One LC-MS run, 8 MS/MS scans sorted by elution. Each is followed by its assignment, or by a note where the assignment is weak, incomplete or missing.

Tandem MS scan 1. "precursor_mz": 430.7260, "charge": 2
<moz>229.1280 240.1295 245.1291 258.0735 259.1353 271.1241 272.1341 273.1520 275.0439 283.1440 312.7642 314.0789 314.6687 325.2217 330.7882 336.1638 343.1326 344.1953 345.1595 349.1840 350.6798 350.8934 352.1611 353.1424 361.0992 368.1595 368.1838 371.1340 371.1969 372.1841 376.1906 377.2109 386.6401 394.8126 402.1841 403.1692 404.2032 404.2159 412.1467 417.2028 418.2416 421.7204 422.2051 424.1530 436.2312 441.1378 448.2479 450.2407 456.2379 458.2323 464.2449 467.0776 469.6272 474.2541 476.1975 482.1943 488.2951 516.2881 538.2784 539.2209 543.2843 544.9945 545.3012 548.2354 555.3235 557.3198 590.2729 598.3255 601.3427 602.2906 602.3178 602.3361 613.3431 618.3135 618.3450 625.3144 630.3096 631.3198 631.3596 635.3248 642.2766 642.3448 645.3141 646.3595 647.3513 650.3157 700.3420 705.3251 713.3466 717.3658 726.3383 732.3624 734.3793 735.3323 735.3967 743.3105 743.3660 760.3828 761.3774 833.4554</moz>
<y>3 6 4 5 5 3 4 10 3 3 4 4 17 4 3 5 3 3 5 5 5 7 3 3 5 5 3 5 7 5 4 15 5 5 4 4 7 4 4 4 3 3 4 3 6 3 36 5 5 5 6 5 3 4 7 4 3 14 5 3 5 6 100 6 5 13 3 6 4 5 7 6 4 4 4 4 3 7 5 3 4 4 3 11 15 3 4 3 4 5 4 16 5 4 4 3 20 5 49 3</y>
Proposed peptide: VDTPATTR, near certain
Calculated mass: 859.4399 Da
Error: -2.9 ppm
Bond coverage: 5 of 7
Assigned peaks: 259.14 = y2-NH3, 273.15 = y5++, 314.67 = y6-H2O++, 372.18 = y7-H2O++, 377.21 = y3, 421.72 = parent-H2O++, 422.21 = parent-NH3++, 448.25 = y4, 545.30 = y5, 646.36 = y6, 743.37 = y7-H2O, 761.38 = y7

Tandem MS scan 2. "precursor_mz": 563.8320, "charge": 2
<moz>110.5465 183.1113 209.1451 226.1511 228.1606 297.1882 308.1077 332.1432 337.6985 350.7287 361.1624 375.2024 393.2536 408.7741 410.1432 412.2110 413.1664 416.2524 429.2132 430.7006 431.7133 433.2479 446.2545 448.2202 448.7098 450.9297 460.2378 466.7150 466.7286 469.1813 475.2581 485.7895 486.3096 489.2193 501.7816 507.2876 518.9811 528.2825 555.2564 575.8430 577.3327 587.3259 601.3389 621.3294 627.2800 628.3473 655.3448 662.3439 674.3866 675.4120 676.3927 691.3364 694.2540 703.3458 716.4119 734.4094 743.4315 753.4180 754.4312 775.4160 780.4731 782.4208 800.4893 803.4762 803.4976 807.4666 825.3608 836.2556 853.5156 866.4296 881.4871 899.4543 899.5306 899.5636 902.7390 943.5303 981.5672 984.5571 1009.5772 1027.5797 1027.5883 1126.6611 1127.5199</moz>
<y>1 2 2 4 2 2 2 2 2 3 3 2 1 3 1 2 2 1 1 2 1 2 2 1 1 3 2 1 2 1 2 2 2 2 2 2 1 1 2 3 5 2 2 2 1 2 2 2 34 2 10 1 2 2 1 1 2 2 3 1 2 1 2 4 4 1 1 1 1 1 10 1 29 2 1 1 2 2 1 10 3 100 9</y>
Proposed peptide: VGAPKPPSFVK, near certain
Calculated mass: 1125.6546 Da
Error: -4.6 ppm
Bond coverage: 7 of 10
Assigned peaks: 337.70 = y6++, 393.25 = y3, 429.21 = PPSF internal, 485.79 = y9++, 528.28 = PPSFV internal, 577.33 = y5, 674.39 = y6, 716.41 = b8-H2O, 734.41 = b8, 881.49 = b9, 899.53 = y8, 1009.58 = y10-H2O, 1027.59 = y10, 1126.66 = parent

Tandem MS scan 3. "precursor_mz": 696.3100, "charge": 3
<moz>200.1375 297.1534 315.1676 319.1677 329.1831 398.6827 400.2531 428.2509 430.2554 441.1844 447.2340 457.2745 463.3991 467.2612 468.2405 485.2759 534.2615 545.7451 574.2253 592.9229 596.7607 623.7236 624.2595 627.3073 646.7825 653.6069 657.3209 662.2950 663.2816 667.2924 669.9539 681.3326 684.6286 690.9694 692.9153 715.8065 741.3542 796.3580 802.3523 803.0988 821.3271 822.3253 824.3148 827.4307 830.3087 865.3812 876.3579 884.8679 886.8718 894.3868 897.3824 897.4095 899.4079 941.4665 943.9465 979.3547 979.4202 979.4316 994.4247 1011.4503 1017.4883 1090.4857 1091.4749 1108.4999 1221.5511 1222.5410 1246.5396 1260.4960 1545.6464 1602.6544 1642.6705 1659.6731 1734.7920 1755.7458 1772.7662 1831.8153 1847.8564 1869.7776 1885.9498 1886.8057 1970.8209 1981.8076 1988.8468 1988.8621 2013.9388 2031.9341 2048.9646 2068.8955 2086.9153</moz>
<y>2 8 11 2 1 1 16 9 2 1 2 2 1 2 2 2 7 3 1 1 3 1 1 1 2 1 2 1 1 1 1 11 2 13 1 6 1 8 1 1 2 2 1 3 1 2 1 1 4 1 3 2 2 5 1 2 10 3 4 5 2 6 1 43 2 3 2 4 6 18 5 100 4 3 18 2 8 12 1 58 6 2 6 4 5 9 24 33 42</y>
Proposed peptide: unassigned

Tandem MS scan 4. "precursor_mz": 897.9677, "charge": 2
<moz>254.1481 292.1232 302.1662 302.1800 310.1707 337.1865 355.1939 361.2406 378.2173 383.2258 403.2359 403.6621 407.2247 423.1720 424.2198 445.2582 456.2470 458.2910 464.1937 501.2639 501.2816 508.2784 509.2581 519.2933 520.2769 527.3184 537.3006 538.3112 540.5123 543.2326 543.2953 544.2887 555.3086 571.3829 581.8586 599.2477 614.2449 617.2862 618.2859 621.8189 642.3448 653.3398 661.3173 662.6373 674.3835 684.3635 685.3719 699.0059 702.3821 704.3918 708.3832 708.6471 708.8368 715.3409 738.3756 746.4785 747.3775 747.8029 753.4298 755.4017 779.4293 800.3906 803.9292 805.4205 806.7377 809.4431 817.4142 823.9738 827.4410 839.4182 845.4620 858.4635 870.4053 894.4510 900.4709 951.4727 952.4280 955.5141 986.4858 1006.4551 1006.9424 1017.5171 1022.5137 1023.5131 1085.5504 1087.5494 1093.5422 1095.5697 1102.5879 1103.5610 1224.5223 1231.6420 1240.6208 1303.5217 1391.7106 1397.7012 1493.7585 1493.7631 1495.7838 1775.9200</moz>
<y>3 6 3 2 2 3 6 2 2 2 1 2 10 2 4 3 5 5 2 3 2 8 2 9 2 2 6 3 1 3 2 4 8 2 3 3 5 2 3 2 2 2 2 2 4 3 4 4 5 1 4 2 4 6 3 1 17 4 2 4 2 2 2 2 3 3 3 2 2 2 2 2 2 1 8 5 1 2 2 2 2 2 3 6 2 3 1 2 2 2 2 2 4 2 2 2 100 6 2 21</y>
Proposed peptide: TSIPGVFAAGDATVTPYK, near certain
Calculated mass: 1793.9200 Da
Error: +0.5 ppm
Bond coverage: 13 of 17
Assigned peaks: 254.15 = PGV internal, 302.17 = b3, 310.17 = y2, 355.19 = SIPG internal, 407.22 = y3, 456.25 = b5, 508.28 = y4, 527.32 = a6, 537.30 = b6-H2O, 555.31 = b6, 674.38 = a7, 684.36 = b7-H2O, 702.38 = b7, 708.38 = y6, 738.38 = y15-H2O++, 747.38 = y15++, 755.40 = b8-H2O, 779.43 = y7, 803.93 = y16++, 894.45 = y8, 951.47 = y9, 1022.51 = y10, 1087.55 = b12, 1093.54 = y11, 1240.62 = y12, 1493.76 = y15

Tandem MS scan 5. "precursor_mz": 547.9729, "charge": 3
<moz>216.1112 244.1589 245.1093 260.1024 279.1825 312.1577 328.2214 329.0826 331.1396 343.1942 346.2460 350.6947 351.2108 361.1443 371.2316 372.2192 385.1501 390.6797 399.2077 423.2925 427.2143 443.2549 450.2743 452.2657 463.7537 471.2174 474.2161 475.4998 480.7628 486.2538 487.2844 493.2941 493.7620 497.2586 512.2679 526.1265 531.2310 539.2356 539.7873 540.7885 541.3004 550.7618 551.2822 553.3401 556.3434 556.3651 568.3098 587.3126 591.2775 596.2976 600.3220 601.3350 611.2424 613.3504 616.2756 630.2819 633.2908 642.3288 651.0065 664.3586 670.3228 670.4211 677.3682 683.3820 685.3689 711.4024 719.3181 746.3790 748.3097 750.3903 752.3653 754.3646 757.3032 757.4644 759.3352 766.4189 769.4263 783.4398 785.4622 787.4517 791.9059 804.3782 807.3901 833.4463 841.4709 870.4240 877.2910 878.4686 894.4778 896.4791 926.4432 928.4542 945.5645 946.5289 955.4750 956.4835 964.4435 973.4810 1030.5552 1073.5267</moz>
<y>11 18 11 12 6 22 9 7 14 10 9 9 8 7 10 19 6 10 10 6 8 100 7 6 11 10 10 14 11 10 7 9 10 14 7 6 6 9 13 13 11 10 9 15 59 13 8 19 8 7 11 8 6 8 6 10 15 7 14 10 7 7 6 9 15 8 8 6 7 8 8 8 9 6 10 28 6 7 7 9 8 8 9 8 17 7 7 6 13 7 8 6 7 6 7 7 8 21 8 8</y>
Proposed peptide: IITIDGSTGDILAGAPK, very likely
Calculated mass: 1640.8985 Da
Error: -1.0 ppm
Bond coverage: 8 of 16
Assigned peaks: 244.16 = y2, 328.22 = b3, 372.22 = y4, 423.29 = b4-H2O, 443.25 = y5, 556.34 = b5, 613.35 = b6, 783.44 = b8-H2O, 841.47 = y9, 955.48 = b10-H2O, 956.48 = b10-H2O iso1, 973.48 = b10

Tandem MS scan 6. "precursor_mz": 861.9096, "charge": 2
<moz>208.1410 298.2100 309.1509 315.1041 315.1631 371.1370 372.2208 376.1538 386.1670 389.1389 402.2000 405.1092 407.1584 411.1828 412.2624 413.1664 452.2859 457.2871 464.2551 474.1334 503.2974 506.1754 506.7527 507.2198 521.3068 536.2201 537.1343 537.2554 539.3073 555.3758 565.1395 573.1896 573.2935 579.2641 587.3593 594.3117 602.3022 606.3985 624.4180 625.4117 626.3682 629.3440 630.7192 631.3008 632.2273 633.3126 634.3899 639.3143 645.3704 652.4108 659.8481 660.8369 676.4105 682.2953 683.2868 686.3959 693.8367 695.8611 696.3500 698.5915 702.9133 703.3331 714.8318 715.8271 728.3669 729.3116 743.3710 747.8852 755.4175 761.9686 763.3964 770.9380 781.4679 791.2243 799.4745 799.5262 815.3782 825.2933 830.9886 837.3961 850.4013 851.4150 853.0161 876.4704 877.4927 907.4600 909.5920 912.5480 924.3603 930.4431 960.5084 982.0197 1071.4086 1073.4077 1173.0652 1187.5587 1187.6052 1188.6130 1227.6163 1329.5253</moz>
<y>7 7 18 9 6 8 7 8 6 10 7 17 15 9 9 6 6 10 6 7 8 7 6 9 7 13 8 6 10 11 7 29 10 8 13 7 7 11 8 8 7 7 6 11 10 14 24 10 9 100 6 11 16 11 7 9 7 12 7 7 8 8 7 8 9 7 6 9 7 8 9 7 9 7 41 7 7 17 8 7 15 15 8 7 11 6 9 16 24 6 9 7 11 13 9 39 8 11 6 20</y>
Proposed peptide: LIAGPTVFIC(cam)DEC(cam)VE, near certain
Calculated mass: 1721.8004 Da
Error: +2.4 ppm
Bond coverage: 7 of 14
Assigned peaks: 298.21 = b3, 405.11 = C(cam)DE internal, 407.16 = y3, 452.29 = b5, 565.14 = C(cam)DEC(cam) internal, 634.39 = b7-H2O, 652.41 = b7, 781.47 = b8-H2O, 799.47 = b8, 912.55 = b9, 924.36 = y7, 1071.41 = y8, 1187.61 = b11, 1188.61 = b11 iso1

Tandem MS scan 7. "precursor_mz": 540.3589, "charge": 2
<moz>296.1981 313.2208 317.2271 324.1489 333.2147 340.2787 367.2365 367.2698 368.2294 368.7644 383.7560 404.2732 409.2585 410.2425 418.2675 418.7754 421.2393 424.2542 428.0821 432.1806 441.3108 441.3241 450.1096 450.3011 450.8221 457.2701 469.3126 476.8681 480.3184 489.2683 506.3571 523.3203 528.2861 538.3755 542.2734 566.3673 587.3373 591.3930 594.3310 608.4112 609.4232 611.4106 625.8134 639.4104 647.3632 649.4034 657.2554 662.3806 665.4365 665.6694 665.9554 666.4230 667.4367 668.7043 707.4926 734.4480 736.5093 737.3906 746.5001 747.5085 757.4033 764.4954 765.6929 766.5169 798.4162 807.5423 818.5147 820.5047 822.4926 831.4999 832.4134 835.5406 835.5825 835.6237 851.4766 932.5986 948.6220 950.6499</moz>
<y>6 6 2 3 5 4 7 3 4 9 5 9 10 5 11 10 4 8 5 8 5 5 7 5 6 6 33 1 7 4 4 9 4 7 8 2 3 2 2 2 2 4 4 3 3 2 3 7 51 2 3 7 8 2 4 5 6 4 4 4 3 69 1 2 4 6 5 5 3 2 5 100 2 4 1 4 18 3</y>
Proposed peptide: KLNIPVVAIL, very likely
Calculated mass: 1078.7114 Da
Error: -7.6 ppm
Bond coverage: 6 of 9
Assigned peaks: 296.20 = PVV internal, 333.21 = b6++, 418.27 = b8++, 424.25 = NIPV internal, 469.31 = b4, 480.32 = PVVAI internal, 566.37 = b5, 611.41 = y6, 665.44 = b6, 736.51 = a7, 746.50 = b7-H2O, 764.50 = b7, 807.54 = a8, 818.51 = b8-NH3, 835.54 = b8, 948.62 = b9

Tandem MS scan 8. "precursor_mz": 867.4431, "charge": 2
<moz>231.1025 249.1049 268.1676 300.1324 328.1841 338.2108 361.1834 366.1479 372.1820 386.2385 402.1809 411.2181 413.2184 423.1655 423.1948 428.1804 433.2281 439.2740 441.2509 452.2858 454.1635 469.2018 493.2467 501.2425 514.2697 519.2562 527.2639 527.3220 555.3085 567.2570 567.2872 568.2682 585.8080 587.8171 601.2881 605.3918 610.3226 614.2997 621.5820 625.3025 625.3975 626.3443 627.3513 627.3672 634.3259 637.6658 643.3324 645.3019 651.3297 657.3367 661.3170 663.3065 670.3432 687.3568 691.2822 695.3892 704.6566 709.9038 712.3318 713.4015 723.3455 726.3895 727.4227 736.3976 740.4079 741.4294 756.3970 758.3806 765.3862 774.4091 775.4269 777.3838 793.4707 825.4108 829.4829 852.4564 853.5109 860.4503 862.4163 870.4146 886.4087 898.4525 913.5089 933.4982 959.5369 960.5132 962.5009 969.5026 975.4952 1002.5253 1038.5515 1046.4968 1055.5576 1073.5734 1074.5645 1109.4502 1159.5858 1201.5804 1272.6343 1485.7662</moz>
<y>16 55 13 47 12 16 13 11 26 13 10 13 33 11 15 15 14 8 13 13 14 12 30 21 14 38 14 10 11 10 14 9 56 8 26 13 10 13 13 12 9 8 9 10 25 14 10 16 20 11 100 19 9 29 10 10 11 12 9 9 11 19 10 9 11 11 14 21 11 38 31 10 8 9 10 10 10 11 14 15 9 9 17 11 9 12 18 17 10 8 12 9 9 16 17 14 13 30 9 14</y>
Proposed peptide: GGVSAFDLNVLPMAITE, likely
Assigned peaks: 249.10 = y2, 372.18 = b5, 413.22 = LPMA internal, 433.23 = y4, 441.25 = VLPM internal, 501.24 = b6-H2O, 514.27 = PMAIT internal, 519.26 = b6, 661.32 = y6, 756.40 = y7-H2O, 774.41 = y7, 969.50 = y9-H2O, 1055.56 = b11-H2O, 1073.57 = b11, 1485.77 = b15

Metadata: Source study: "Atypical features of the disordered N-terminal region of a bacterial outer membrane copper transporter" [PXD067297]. Material from Caulobacter vibrioides NA1000 was analysed. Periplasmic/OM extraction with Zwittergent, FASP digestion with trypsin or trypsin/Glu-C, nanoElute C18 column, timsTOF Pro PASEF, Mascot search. Experimental condition: strain: NA1000; medium: PYE. Digestion protease: trypsin. The experiment used timsTOF Pro as its mass spectrometer.